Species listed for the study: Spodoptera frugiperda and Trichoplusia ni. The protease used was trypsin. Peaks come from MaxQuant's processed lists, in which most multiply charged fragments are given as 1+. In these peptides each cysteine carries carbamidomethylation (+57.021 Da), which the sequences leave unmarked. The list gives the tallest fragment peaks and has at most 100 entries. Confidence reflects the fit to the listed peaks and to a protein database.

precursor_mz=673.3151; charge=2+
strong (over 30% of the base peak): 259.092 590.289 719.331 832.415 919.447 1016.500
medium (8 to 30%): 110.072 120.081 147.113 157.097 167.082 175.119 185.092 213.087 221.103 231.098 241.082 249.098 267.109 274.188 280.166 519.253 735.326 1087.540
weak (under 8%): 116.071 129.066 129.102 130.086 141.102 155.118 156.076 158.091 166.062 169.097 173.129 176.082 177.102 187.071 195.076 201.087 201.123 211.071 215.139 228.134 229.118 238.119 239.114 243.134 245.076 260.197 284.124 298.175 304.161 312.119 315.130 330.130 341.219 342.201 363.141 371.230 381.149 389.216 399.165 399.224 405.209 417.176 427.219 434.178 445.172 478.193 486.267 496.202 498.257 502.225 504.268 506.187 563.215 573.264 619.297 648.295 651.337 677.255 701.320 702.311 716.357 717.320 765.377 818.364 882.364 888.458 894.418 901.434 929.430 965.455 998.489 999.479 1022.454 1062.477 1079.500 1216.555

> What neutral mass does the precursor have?
1344.616 Da [(m/z − 1.00728) × 2].

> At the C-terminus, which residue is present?
R, that is, arginine.

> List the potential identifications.
EEAPSIEANTER
Estimated probability: 0.99

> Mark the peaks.
175.119 [y_1], 304.161 [y_2], 405.209 [y_3], 519.253 [y_4], 590.289 [y_5], 719.331 [y_6], 832.415 [y_7], 919.447 [y_8], 1016.500 [y_9], 1087.540 [y_10], 259.092 [b_2], 330.130 [b_3], 158.091 [y_1-NH3], 502.225 [y_4-NH3], 573.264 [y_5-NH3], 701.320 [y_6-H2O], 702.311 [y_6-NH3], 901.434 [y_8-H2O], 998.489 [y_9-H2O], 999.479 [y_9-NH3], 241.082 [b_2-H2O], 312.119 [b_3-H2O], 496.202 [b_5-H2O], 231.098 [a_2], 141.102 [AP-CO internal], 157.097 [PS-CO internal], 167.082 [PS-H2O internal], 169.097 [AP internal], 173.129 [SI-CO internal], 185.092 [PS internal], 201.087 [EA internal], 201.123 [SI internal], 215.139 [IE-CO internal], 243.134 [IE internal], 280.166 [PSI-H2O internal], 298.175 [PSI internal], 315.130 [EAN internal], 427.219 [PSIE internal], 498.257 [PSIEA internal]

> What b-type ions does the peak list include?
b2 and b3.